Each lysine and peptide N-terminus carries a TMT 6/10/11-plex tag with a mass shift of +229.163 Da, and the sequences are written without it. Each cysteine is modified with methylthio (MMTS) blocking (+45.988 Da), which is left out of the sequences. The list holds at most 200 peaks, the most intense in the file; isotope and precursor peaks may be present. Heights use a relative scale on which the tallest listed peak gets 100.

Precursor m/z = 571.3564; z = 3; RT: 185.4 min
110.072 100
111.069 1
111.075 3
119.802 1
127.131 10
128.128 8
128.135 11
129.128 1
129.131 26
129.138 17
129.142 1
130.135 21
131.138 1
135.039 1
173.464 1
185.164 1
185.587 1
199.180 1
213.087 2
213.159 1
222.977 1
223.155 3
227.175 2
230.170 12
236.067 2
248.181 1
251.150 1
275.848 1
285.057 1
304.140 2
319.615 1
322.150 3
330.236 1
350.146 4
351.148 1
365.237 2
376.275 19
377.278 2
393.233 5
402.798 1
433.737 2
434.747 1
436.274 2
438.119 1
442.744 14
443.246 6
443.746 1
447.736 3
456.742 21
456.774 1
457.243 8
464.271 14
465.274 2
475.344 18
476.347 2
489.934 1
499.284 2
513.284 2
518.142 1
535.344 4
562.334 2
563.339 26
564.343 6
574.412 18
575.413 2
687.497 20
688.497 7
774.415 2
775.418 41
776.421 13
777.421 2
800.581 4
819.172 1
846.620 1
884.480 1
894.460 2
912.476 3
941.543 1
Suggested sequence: YAVPDHILVVK
Probability: 99%
Modified residues: only the fixed ones
Formula: C76[13C]8H136N16[15N]2O19
Share of listed intensity explained: 90%
Source protein: Propionate--CoA ligase (ACSS1, G1T4S6)
Residues: 565-575
Taxon: Oryctolagus cuniculus
Neutral mass: 1711.047 Da
Residues the ladder does not order: P4-D5
Fragment ions:
m/z 376.275: y_1 +K
m/z 475.344: y_2 +V
m/z 574.412: y_3 +V
m/z 687.497: y_4 +L
m/z 800.581: y_5 +I
m/z 393.233: b_1 +Y
m/z 464.271: b_2 +A
m/z 563.339: b_3 +V
m/z 775.418: b_5 +PD
m/z 912.476: b_6 +H
m/z 456.742: b_6++
m/z 513.284: b_7++ +I
m/z 894.460: b_6-H2O
m/z 447.736: b_6-H2O++
m/z 365.237: a_1
m/z 436.274: a_2
m/z 535.344: a_3
m/z 884.480: a_6
m/z 185.164: LV-CO internal
m/z 199.180: IL-CO internal
m/z 213.087: PD internal
m/z 213.159: LV internal
m/z 223.155: HI-CO internal
m/z 227.175: IL internal
m/z 251.150: HI internal
m/z 350.146: PDH internal
m/z 110.072: immonium H
m/z 230.170: tag ion
m/z 127.131: reporter
m/z 128.128: reporter
m/z 128.135: reporter
m/z 129.128: reporter
m/z 129.131: reporter
m/z 129.138: reporter
m/z 129.142: reporter
m/z 130.135: reporter
m/z 131.138: reporter
m/z 111.075: immonium H M+1
m/z 351.148: PDH internal M+1
m/z 377.278: y_1 M+1
m/z 457.243: b_6++ M+1
m/z 465.274: b_2 M+1
m/z 476.347: y_2 M+1
m/z 564.343: b_3 M+1
m/z 575.413: y_3 M+1
m/z 688.497: y_4 M+1
m/z 776.421: b_5 M+1
m/z 777.421: b_5 M+2

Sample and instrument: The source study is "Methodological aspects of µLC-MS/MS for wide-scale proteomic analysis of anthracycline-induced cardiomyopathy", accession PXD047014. The sample was obtained from Oryctolagus cuniculus. Recorded for this sample: strain: New Zealand White; material: left ventricular myocardium; tmt channels: daunorubicin-treated and saline control, 3 animals each. Digested with trypsin. Mass spectrometer Q Exactive, fragmentation HCD.